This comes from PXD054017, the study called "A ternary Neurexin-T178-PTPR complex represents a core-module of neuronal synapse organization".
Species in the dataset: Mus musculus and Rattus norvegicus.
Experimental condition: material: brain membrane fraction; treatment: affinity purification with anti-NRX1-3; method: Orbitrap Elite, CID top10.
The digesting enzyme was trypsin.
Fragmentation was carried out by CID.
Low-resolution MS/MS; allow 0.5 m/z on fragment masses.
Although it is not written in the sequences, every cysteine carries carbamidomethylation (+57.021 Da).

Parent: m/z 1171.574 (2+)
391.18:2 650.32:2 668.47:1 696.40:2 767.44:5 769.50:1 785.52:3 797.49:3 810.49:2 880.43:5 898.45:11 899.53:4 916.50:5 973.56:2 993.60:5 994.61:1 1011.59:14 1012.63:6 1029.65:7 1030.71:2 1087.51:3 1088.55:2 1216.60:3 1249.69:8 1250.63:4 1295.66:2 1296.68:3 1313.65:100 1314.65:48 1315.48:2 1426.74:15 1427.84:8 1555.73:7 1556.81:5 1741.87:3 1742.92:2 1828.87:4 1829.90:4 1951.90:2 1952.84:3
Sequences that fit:
1) TSVLLSWEIPENYNSAM[Oxidation]PFK: 99%
PTMs: oxidation on M17
Explained intensity: 84%
Bond coverage: 11 of 19
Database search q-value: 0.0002
Annotation:
391.18 2 y3
650.32 2 unassigned
668.47 1 unassigned
696.40 2 y6
767.44 5 unassigned
769.50 1 b7-H2O
785.52 3 unassigned
797.49 3 unassigned
810.49 2 y7
880.43 5 unassigned
898.45 11 b8-H2O
899.53 4 unassigned
916.50 5 b8
973.56 2 y8
993.60 5 unassigned
994.61 1 unassigned
1011.59 14 b9-H2O
1012.63 6 unassigned
1029.65 7 b9
1030.71 2 b9 isotope
1087.51 3 y9
1088.55 2 y9 isotope
1216.60 3 y10
1249.69 8 unassigned
1250.63 4 unassigned
1295.66 2 y11-H2O
1296.68 3 y11-NH3
1313.65 100 y11
1314.65 48 y11 isotope
1315.48 2 unassigned
1426.74 15 y12
1427.84 8 y12 isotope
1555.73 7 y13
1556.81 5 y13 isotope
1741.87 3 y14
1742.92 2 y14 isotope
1828.87 4 y15
1829.90 4 y15 isotope
1951.90 2 b17
1952.84 3 b17 isotope